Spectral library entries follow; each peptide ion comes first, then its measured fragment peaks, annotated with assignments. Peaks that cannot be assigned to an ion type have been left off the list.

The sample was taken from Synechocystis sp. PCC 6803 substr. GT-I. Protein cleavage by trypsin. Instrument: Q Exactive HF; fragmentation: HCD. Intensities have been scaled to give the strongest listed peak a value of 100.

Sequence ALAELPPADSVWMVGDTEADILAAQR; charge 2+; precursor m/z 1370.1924
201.087: 8 AE internal
243.134: 3 EL internal
256.166: 8 b3
266.150: 5 PPA internal
298.213: 2 ILA internal
303.178: 3 y2
314.171: 15 LAE internal
340.187: 2 ELP internal
357.213: 6 a4
367.198: 2 b4-H2O
369.250: 2 ILAA internal
374.215: 6 y3
381.177: 16 PPAD internal
385.208: 30 b4
427.256: 4 LAEL internal
445.252: 9 y4
468.209: 4 PPADS internal
470.297: 9 a5
480.281: 2 b5-H2O
498.292: 7 b5
558.335: 7 y5
567.278: 7 PPADSV internal
567.350: 1 a6
595.347: 3 b6
671.420: 11 y6
786.453: 3 y7
857.484: 4 y8
986.533: 3 y9
1064.560: 2 b11
1087.574: 16 y10
1112.544: 4 y21-H2O(2+)
1121.545: 100 y21(2+)
1178.088: 2 y22(2+)
1202.601: 4 y11
1250.635: 2 b12
1259.623: 35 y12
1358.692: 17 y13
1381.678: 2 b13
1480.757: 3 b14
1489.730: 17 y14
1675.811: 22 y15
1774.880: 5 y16
1861.912: 13 y17
1976.941: 6 y18
2047.987: 3 y19
2145.027: 15 y20
2224.078: 4 y21-H2O
2242.084: 51 y21
Estimated confidence: very strong

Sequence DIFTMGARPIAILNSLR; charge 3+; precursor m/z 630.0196
175.119: 8 y1
201.124: 100 a2
221.128: 8 FT-CO internal
229.118: 31 b2
231.113: 4 FT-H2O internal
249.123: 7 FT internal
376.187: 5 b3
459.224: 6 b4-H2O
477.235: 3 b4
489.279: 7 y4
576.865: 3 y10(2+)
602.362: 8 y5
612.387: 4 y11(2+)
640.894: 52 y12(2+)
706.414: 56 y13(2+)
715.444: 4 y6
747.935: 3 y14-H2O(2+)
756.938: 73 y14(2+)
786.482: 5 y7
821.467: 12 y15-H2O(2+)
830.472: 100 y15(2+)
899.569: 1 y8
996.620: 12 y9
1173.611: 1 b11
Estimated confidence: very strong